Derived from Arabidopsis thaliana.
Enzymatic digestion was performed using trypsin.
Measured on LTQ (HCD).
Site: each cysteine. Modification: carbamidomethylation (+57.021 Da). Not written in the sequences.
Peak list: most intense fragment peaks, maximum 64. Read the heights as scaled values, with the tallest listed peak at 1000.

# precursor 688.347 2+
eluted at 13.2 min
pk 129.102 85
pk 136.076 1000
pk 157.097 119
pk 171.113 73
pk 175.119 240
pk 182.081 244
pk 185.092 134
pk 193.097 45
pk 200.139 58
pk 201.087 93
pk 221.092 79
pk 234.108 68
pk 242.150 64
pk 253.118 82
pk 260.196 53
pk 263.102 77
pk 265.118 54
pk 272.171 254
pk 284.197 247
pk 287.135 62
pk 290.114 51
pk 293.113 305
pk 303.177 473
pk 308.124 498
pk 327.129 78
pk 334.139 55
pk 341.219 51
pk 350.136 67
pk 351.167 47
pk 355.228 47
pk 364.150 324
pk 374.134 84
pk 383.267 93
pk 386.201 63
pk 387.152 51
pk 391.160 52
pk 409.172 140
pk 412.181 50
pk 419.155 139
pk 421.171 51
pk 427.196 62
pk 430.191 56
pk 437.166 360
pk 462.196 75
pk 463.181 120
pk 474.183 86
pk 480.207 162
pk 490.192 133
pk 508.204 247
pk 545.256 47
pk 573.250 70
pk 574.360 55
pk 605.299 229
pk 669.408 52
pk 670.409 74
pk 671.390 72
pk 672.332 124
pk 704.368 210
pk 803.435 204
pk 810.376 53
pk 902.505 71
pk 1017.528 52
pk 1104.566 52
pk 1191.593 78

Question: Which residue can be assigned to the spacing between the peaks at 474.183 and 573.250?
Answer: Spacing 99.067 -> valine (V), residue mass 99.068.

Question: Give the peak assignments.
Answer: 175.12 y1; 605.30 y6; 704.37 y7; 803.44 y8; 902.51 y9; 1017.53 y10; 1104.57 y11; 1191.59 y12; 185.09 b2; 474.18 b5; 573.25 b6; 157.10 a2; 545.26 a6

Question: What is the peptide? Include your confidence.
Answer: SPSSDVVVGQSTGR, 0.99

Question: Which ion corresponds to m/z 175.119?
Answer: The signal at m/z 175.119 is annotated y1: the last residue (R), charge 1+.

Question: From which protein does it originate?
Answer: (thale cress) hypothetical protein (AT9943_LOCUS11738, A0A7G2EPM8), residues 123 to 136 (shared; other genes: 2).

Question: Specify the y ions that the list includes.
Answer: y1, y6, y7, y8, y9, y10, y11 and y12.

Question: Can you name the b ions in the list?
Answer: b2, b5 and b6.